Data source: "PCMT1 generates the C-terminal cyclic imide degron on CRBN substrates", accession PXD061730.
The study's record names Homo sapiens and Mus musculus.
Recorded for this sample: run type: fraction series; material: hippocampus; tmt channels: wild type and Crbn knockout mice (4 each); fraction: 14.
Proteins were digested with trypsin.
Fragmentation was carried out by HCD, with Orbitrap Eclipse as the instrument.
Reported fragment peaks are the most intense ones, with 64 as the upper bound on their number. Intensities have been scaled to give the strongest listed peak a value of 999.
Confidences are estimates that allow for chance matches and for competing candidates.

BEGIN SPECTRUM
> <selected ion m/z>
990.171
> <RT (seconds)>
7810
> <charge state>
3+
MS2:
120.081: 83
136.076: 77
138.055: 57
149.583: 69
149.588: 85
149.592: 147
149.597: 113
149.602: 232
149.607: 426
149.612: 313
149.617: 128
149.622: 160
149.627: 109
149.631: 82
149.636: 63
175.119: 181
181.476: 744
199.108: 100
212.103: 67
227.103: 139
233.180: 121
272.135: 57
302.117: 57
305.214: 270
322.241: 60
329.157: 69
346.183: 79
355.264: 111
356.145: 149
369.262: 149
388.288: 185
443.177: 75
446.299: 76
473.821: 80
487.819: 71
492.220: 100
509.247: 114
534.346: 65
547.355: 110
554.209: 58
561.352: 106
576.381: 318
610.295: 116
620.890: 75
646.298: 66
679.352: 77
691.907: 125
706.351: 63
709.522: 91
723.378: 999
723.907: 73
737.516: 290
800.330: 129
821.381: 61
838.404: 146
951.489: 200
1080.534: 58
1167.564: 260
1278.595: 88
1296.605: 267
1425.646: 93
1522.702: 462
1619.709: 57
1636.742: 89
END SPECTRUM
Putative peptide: (tmtpro)-K(tmtpro)PGM(ox)FFNPEESELDLTYGNR (confidence 99%)
Modifications: a TMTpro tag on the N-terminus, a TMTpro tag on K1 and oxidation on M4
Intensity explained: 54%
Backbone bonds with an ion: 15 of 19
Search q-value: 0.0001
Annotated peaks: imm. F (120.081) | imm. Y (136.076) | y1 (175.119) | internal-PE-CO (199.108) | internal-NP (212.103) | internal-PE (227.103) | y2-NH3 (272.135) | internal-PGM(ox) (302.117) | intact tag (305.214) | y3-NH3 (329.157) | y3 (346.183) | internal-PEE (356.145) | b1++ (369.262) | internal-PEES (443.177) | b3++ (446.299) | y4-NH3 (492.220) | y4 (509.247) | y5 (610.295) | y6-NH3 (706.351) | a1 (709.522) | y6 (723.378) | b7++ (723.907) | b1 (737.516) | y7-NH3 (821.381) | y7 (838.404) | y8 (951.489) | y9 (1080.534) | y10 (1167.564) | y11-H2O (1278.595) | y11 (1296.605) | y12 (1425.646) | y13 (1522.702) | y14-NH3 (1619.709) | y14 (1636.742)